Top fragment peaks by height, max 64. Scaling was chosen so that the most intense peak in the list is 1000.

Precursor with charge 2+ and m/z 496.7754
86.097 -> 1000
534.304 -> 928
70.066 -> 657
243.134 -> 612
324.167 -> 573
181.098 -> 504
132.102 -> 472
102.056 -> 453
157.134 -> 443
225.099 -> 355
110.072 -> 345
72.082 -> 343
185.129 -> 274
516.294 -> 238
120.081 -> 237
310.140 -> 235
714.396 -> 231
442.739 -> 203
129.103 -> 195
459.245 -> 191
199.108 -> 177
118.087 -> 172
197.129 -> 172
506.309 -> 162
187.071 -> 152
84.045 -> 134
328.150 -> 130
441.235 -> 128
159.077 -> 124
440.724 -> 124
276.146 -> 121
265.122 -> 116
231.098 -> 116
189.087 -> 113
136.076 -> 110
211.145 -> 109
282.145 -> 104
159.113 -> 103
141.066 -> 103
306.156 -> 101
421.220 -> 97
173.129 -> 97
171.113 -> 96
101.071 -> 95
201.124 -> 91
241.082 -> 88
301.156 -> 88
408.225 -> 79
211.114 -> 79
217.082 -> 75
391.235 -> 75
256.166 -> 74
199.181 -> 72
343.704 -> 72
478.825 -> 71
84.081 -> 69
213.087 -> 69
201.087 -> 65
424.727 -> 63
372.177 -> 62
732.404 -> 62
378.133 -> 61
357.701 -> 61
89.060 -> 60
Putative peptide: HSVPLPTEL
Estimated probability: 0.99
Other candidates: none in contention
PTMs: none | Mass error: +2.4 ppm | Share of listed intensity explained: 69% | Cleavages seen: 6 of 8
Peak labels: 132.102 = y1 +L; 459.245 = y4 +PTE; 225.099 = b2 +HS; 324.167 = b3 +V; 421.220 = b4 +P; 211.114 = b4²⁺; 534.304 = b5 +L; 732.404 = b7 +PT; 243.134 = y2-H2O; 441.235 = y4-H2O; 306.156 = b3-H2O; 516.294 = b5-H2O; 714.396 = b7-H2O; 357.701 = b7-H2O²⁺; 506.309 = a5; 171.113 = internal-PT-CO; 181.098 = internal-PT-H2O; 197.129 = internal-VP; 199.108 = internal-PT; 211.145 = internal-PL; 213.087 = internal-TE-H2O; 231.098 = internal-TE; 310.140 = internal-PTE-H2O; 328.150 = internal-PTE; 70.066 = immonium P; 72.082 = immonium V; 84.045 = immonium E-H2O; 86.097 = immonium L/I; 102.056 = immonium E; 110.072 = immonium H

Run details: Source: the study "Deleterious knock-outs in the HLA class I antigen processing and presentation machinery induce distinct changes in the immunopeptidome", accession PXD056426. The sample comes from Homo sapiens. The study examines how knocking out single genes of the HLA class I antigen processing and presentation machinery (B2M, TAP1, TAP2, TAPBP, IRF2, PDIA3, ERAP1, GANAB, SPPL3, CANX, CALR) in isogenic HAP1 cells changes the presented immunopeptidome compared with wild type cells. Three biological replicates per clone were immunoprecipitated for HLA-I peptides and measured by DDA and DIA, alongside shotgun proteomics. Recorded for this sample: strain: HAP1; material: cultured cells; extract: HLA class I immunopeptides (W6/32 immunoprecipitation). No protease was used to prepare these peptides. MS/MS on Q Exactive HF, fragmentation by HCD.